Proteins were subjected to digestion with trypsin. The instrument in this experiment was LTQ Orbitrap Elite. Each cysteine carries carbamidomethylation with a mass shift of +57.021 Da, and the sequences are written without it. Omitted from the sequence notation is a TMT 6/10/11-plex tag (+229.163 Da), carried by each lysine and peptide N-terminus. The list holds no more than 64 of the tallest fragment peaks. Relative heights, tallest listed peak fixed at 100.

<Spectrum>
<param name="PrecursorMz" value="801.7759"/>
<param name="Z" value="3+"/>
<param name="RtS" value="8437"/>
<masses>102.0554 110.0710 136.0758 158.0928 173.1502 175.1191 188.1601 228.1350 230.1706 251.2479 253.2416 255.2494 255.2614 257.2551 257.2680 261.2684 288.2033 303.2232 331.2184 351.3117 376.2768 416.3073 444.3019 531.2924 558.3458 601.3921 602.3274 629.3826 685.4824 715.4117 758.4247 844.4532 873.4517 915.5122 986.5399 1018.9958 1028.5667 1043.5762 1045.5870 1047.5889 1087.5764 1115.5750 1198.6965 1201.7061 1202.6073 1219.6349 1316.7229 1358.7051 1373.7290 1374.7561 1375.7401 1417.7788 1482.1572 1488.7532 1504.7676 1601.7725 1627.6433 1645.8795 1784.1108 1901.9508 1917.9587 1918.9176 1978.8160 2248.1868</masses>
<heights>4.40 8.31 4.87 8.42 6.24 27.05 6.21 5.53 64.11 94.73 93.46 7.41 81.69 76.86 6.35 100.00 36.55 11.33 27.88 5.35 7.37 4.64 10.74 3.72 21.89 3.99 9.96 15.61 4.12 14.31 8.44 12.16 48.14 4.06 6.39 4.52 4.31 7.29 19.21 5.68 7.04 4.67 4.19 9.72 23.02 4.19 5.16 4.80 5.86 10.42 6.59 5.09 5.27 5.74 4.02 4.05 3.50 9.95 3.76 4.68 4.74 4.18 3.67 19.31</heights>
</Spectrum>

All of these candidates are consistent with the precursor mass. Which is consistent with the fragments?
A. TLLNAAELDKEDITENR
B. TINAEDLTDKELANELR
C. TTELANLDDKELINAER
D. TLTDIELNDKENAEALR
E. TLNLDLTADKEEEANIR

B, sequence TINAEDLTDKELANELR.

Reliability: very strong, 99%
Annotation: 102.0554 imm E, 158.0928 y_1-NH3, 175.1191 y_1, 230.1706 intact tag, 288.2033 y_2, 303.2232 a_1, 331.2184 b_1, 416.3073 a_2, 444.3019 b_2, 531.2924 y_4, 558.3458 b_3, 601.3921 a_4, 602.3274 y_5, 629.3826 b_4, 715.4117 y_6, 758.4247 b_5, 844.4532 y_7, 873.4517 b_6, 986.5399 b_7, 1087.5764 b_8, 1201.7061 y_8, 1202.6073 b_9, 1316.7229 y_9, 1417.7788 y_10, 1645.8795 y_12